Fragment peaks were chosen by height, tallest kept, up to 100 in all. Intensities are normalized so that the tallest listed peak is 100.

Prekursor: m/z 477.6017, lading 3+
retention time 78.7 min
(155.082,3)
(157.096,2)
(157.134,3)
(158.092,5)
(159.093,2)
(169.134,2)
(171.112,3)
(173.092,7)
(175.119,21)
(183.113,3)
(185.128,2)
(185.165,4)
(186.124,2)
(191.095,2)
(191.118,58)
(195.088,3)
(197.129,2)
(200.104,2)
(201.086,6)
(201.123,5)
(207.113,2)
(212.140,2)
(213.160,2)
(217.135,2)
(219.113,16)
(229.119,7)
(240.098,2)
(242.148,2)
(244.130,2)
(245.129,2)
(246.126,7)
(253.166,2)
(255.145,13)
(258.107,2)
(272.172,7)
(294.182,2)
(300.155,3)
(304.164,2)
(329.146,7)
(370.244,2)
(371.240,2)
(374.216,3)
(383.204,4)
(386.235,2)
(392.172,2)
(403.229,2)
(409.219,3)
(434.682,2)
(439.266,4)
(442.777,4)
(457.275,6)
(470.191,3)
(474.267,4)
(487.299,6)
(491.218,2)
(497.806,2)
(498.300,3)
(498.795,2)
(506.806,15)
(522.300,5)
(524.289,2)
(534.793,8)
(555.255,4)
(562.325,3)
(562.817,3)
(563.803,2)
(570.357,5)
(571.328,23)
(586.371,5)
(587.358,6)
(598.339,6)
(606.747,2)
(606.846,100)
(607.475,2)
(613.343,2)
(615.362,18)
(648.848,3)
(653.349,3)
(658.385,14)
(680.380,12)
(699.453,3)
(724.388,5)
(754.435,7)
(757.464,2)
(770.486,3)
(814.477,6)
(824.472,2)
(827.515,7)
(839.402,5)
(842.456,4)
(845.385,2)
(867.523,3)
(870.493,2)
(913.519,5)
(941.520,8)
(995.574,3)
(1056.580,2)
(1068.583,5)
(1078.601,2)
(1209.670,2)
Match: AFAEQIRPFVPR
Match probability: 99%
Precursor error: +0.2 ppm
Share of listed intensity explained: 60%
Bond coverage: 10 of 11
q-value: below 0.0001
From protein: Pyruvate dehydrogenase E1 component (aceE, Q1LP44)
Location: 816-827
Residues whose order the peaks leave open: P8-F9
Annotation:
y1-NH3: 158.092
int(VP-CO): 169.134
int(AE-CO): 173.092
y1: 175.119
y3^2+: 186.124
a2: 191.118
int(VP): 197.129
int(AE): 201.086
int(PF-CO): 217.135
b2: 219.113
int(EQ-H2O): 240.098
int(QI): 242.148
int(PF): 245.129
y2-NH3: 255.145
int(EQ): 258.107
y2: 272.172
int(AEQ): 329.146
y3: 371.240
y6^2+: 386.235
y7^2+: 442.777
y8^2+: 506.806
y9-H2O^2+: 562.325
y9-NH3^2+: 562.817
y9^2+: 571.328
y5-NH3: 598.339
y10^2+: 606.846
y5: 615.362
y11^2+: 680.380
y6-NH3: 754.435
y7-NH3: 867.523
y8-NH3: 995.574
Probably co-isolated: VGIFGHSMGGHGALVLAQR, charge 4, m/z 477.51; its peaks: b2 157.096, y3 374.216, b5 474.267, y4 487.299, y5 586.371, y6 699.453, y7 770.486, y8 827.515

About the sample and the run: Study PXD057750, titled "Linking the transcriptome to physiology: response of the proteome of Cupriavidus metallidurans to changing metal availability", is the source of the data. Species sampled: Cupriavidus metallidurans CH34. Conditions of this sample: medium: Tris-buffered mineral salt medium with sodium gluconate. Peptides were produced with trypsin as the protease. How were the spectra acquired? On Orbitrap Exploris 480, using HCD.